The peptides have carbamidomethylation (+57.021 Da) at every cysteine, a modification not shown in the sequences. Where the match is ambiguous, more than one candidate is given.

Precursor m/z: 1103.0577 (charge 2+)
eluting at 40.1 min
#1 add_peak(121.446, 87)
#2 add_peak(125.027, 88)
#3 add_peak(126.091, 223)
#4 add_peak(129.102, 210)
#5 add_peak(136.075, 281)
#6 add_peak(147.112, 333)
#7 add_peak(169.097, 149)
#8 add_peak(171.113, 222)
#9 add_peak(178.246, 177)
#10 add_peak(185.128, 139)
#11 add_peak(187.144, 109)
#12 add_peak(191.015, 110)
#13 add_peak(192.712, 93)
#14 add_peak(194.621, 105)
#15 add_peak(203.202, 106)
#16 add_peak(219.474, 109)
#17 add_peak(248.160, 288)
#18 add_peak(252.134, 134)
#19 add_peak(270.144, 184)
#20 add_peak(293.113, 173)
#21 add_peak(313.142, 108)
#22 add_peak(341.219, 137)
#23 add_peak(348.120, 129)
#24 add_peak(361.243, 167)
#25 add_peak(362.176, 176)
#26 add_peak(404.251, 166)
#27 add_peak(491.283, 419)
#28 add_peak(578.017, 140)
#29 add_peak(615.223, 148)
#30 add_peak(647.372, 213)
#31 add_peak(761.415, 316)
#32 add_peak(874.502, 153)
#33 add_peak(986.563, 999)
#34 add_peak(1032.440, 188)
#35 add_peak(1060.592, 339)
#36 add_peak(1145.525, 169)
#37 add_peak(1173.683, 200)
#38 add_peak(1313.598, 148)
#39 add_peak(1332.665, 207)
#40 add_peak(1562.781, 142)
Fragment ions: y1 +K 147.11, y4 +GTV 404.25, y5 +S 491.28, y7 +GV 647.37, y8 +N 761.42, y9 +I 874.50, y11 +SV 1060.59, y12 +L 1173.68, y15 +CND 1562.78, b1 +(ac)-K 171.11, b9 1032.44, b10 +L 1145.53, y1-H2O 129.10
First choice: (ac)-KVTSANCNDLSVINGVSGTVK (0.75)
Precursor neutral mass: 2204.101 Da

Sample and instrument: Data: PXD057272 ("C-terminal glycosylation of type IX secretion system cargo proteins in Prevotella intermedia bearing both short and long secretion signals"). The sample derives from Prevotella intermedia ATCC 25611 = DSM 20706. Recorded for this sample: strain: ATCC 25611; medium: brain-heart infusion and tryptic soy broth with hemin, vitamin K and cysteine; time: 24 h growth. The peptides come from proteins digested with trypsin. The spectra were recorded on Orbitrap Fusion Lumos.